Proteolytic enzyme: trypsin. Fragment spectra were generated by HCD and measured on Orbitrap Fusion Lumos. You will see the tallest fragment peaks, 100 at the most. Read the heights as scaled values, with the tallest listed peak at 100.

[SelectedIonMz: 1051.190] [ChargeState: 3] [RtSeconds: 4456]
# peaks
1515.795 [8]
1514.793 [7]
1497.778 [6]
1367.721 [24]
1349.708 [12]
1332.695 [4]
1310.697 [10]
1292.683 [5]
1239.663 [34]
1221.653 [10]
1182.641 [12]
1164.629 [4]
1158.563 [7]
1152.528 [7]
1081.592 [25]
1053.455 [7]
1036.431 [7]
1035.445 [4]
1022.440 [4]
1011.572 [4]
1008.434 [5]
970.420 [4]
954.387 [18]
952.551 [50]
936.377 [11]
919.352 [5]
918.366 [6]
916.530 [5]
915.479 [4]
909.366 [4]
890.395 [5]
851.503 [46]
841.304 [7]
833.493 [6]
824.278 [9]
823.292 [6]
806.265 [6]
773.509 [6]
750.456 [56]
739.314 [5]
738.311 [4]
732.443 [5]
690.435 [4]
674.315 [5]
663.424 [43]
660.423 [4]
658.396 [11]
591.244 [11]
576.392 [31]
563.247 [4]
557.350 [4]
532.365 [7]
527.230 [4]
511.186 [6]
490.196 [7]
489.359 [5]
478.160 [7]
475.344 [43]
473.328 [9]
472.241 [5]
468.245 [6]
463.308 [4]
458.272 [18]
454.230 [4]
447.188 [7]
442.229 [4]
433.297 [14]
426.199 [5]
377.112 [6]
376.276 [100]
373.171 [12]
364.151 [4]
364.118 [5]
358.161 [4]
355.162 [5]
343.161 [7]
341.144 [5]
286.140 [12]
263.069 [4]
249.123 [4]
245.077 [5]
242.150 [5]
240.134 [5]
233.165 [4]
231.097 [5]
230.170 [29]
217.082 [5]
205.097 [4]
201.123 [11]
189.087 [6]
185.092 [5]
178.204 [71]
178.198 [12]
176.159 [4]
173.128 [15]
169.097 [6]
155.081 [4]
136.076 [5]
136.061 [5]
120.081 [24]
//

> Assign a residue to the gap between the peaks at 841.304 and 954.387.
Subtraction gives 113.083, which matches the residue mass of leucine or isoleucine (L/I) (113.084).

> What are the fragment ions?
376.276 y1, 750.456 y5, 952.551 y7, 851.503 y6, 475.344 y2, 663.424 y4, 1239.663 y10, 576.392 y3, 230.170 whole tag, 1081.592 y8, 120.081 Imm-F, 1367.721 y12, 954.387 b8, 173.128 SI-CO internal, 1182.641 y9, 286.140 IGD internal, 373.171 SIGD internal, 1349.708 y12-H2O, 936.377 b8-H2O, 201.123 SI internal, 1310.697 y11, 1221.653 y10-H2O, 824.278 b7-NH3, 1515.795 y13 13C, 343.161 DNL internal, 1053.455 b9, 1514.793 y13, 1152.528 b10, 841.304 b7, 447.188 b4-H2O, 490.196 M[Oxidation]DNL internal, 478.160 TM[Oxidation]DN internal, 1036.431 b9-NH3, 511.186 FTM[Oxidation]D internal, 377.112 M[Oxidation]DN internal, 189.087 a2, 833.493 y6-H2O, 823.292 b7-H2O, 217.082 b2, 364.118 TM[Oxidation]D internal, 231.097 TE internal, 1292.683 y11-H2O, 732.443 y5-H2O, 1035.445 b9-H2O, 442.229 DNLV internal, 364.151 b3, 1164.629 y9-H2O, 263.069 M[Oxidation]D internal, 249.123 FT internal, 205.097 FG internal

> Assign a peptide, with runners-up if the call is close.
SEFTM[Oxidation]DNLVVSIGDLFGAGTETTSSTVK[TMT6plex]
Confidence: 99%